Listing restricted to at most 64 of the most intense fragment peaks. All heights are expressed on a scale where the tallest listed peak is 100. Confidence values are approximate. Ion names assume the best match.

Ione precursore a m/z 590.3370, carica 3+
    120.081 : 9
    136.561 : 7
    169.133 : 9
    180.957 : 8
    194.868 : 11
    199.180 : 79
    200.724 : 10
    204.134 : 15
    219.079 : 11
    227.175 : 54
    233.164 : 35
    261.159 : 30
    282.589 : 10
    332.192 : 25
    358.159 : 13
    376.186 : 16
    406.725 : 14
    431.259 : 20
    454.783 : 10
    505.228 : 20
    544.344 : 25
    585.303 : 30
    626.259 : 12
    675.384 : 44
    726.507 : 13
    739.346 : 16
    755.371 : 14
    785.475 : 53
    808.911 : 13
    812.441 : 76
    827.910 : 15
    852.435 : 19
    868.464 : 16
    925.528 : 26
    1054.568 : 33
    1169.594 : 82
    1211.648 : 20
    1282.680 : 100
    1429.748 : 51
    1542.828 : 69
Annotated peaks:
y2: 204.13
y4: 332.19
y5: 431.26
y6: 544.34
y7: 675.38
y8: 812.44
y8++: 406.73
y9: 925.53
y10: 1054.57
y11: 1169.59
y11++: 585.30
y12: 1282.68
y13: 1429.75
y14: 1542.83
b2: 227.18
a2: 199.18
int. LF-CO: 233.16
int. LF: 261.16
int. IDE: 358.16
int. FID: 376.19
int. FIDE: 505.23
immonium F: 120.08
Possible sequences:
1) IILFIDEIHMLVGAGK [99%]
Modified residues: none | Formula: C83H137N19O21S | Matched intensity: 76% | Backbone bonds with an ion: 12 of 15 | From protein: Chaperone protein ClpB (clpB, Q99VB5) | Residues: 272-287 | Protein's organism: Staphylococcus aureus | Measured neutral mass: 1767.989 Da | Order taken from the database: G13-A14, G15-K16

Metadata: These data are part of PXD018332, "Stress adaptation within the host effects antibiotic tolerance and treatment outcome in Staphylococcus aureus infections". Organism of origin: Staphylococcus aureus. Conditions of this sample: extract: insoluble protein fraction, trypsin digest. Protease for the digest: trypsin. Analysis was carried out on Q Exactive.